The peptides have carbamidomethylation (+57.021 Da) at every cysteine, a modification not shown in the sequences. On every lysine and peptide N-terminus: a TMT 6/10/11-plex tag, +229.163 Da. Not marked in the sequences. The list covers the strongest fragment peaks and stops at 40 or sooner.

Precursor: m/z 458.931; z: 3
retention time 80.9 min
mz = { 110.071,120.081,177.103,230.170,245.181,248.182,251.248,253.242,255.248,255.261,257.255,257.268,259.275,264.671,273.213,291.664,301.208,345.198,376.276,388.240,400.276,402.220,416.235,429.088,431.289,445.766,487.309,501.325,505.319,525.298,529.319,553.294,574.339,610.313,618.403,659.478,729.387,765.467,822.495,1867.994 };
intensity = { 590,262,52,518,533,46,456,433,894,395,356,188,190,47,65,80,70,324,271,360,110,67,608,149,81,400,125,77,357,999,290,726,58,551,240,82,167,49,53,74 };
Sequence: DAHGFLEK (very high)
Mods: only the fixed ones | Molecular formula: C57[13C]8H101N13[15N]2O17 | Theoretical neutral mass: 1373.7709 Da | Intensity explained: 53% | Bond coverage: 7 of 7 | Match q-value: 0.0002 | Measured neutral mass: 1373.771 Da
Peak identities: 376.276 = y1, 505.319 = y2, 618.403 = y3, 765.467 = y4, 822.495 = y5, 345.198 = b1, 416.235 = b2, 553.294 = b3, 610.313 = b4, 487.309 = y2-H2O, 388.240 = a2, 525.298 = a3, 110.071 = imm H, 120.081 = imm F, 230.170 = whole tag

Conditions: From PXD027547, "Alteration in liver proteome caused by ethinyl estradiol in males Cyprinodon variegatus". The origin of the sample is Cyprinodon variegatus. Conditions of this sample: run type: fraction series; material: liver; sex: male; TMT mix: 5 ethinyl estradiol 100 ng/L pools and 5 solvent control (DMSO) pools; time: 7 days exposure. Peptides were produced with trypsin as the protease. The instrument used was LTQ Orbitrap Elite.